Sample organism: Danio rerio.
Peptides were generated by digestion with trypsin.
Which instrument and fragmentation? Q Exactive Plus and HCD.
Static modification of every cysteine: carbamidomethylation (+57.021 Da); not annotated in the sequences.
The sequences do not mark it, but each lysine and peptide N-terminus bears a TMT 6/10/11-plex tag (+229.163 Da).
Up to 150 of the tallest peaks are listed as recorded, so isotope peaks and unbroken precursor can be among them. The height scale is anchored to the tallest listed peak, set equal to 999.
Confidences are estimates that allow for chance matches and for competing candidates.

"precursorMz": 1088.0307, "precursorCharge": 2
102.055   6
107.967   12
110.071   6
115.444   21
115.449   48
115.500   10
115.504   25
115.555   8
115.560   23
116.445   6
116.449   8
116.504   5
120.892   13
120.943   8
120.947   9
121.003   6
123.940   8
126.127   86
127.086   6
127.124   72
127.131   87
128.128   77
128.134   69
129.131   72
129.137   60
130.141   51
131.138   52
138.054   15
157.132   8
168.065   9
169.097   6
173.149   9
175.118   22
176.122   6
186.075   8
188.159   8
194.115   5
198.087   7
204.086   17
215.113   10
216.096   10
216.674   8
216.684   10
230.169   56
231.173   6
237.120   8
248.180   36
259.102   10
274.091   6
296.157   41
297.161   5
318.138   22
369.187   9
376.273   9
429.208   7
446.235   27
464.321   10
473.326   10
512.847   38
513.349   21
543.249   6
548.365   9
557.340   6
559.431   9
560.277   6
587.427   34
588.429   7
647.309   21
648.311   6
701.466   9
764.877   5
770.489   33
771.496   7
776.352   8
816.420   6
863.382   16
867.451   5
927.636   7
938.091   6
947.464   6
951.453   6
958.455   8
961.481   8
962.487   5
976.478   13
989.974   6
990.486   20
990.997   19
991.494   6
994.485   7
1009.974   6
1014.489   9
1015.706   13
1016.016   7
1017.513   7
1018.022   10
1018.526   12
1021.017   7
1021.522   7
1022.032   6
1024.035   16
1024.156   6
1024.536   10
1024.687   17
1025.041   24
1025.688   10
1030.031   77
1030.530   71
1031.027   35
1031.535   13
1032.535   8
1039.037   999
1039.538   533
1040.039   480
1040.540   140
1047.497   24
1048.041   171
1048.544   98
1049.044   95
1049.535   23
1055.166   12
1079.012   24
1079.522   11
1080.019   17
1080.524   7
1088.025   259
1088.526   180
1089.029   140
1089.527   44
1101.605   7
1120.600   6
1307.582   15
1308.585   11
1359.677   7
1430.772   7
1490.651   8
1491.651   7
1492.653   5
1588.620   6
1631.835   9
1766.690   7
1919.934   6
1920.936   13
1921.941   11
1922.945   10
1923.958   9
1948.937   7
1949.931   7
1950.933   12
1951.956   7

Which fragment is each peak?
102.055 imm E, 126.127 tag reporter, 127.124 tag reporter, 127.131 tag reporter, 128.128 tag reporter, 128.134 tag reporter, 129.131 tag reporter, 129.137 tag reporter, 130.141 tag reporter, 131.138 tag reporter, 175.118 y1, 176.122 y1 iso1, 230.169 tag ion, 231.173 tag ion iso1, 429.208 y4-NH3, 446.235 y4, 543.249 y5-NH3, 559.431 a1, 560.277 y5, 587.427 b1, 588.429 b1 iso1, 647.309 y6, 648.311 y6 iso1, 701.466 b3, 764.877 b10 2+, 770.489 b4-H3PO4, 771.496 b4-H3PO4 iso1, 776.352 y7, 816.420 b12-H3PO4 2+, 863.382 y8, 958.455 y9-H2O, 1039.037 precursor-H3PO4 2+, 1039.538 precursor-H3PO4 2+ iso1, 1040.039 precursor-H3PO4 2+ iso2, 1040.540 precursor-H3PO4 2+ iso3, 1047.497 y10, 1079.012 precursor-H2O 2+, 1079.522 precursor-H2O 2+ iso1, 1080.019 precursor-H2O 2+ iso2, 1080.524 precursor-H2O 2+ iso3, 1088.025 precursor 2+, 1088.526 precursor 2+ iso1, 1089.029 precursor 2+ iso2, 1089.527 precursor 2+ iso3, 1101.605 b7-H3PO4, 1307.582 y12, 1308.585 y12 iso1, 1430.772 b10-H3PO4, 1490.651 y15-H3PO4, 1491.651 y15-H3PO4 iso1, 1492.653 y15-H3PO4 iso2, 1588.620 y15, 1631.835 b12-H3PO4

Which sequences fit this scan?
KGGS[+79.9663]MEALSESNPSSR - 0.99

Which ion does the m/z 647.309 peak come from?
Ion y6 is the peak at m/z 647.309: the last 6 residues (SNPSSR), charge 1+.